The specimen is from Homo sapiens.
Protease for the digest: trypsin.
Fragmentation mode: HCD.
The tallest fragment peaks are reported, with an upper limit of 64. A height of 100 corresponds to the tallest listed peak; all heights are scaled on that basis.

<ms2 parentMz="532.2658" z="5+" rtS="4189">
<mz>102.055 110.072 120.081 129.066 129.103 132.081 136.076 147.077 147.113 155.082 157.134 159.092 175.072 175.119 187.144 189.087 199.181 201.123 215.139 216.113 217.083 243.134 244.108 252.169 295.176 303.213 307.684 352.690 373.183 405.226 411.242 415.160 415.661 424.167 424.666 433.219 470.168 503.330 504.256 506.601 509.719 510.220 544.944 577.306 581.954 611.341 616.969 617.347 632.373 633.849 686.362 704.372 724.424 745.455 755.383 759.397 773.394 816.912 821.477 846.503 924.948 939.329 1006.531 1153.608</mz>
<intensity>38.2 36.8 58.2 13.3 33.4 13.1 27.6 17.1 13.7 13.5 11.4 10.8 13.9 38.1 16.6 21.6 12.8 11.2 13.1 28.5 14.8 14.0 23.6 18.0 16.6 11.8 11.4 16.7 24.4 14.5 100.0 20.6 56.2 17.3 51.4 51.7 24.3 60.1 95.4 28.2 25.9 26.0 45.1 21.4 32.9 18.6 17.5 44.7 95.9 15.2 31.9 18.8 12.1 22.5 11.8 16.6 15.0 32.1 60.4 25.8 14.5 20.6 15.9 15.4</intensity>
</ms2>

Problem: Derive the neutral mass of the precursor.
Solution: 2656.293 Da, which is the difference m/z − 1.00728 multiplied by 5.

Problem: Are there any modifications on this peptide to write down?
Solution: Yes; carbamidomethylation on C17.

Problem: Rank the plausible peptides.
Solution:
  EAIHALSSSEDGGHIFC[Carbamidomethyl]TLESLKR, high

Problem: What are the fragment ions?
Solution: a1 102.055, H immonium 110.072, F immonium 120.081, int(SS-28) 147.077, int(SS) 175.072, y1 175.119, int(TL-28) 187.144, int(SE-28) 189.087, int(LS) 201.123, int(TL) 215.139, int(SE) 217.083, int(LE) 243.134, y4^2 252.169, y2 303.213, y5-18^2 307.684, b7-18^2 352.690, b4-18 433.219, y4 503.330, b5-18 504.256, y13^3 506.601, y14^3 544.944, y9^2 577.306, y16^3 616.969, b6-18 617.347, y5 632.373, y10^2 633.849, b7-18 704.372, y6 745.455, y13^2 759.397, y14^2 816.912, y7 846.503, y16^2 924.948, y8 1006.531, y9 1153.608

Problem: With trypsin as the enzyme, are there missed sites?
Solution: The chain stayed uncut after K23, which makes 1.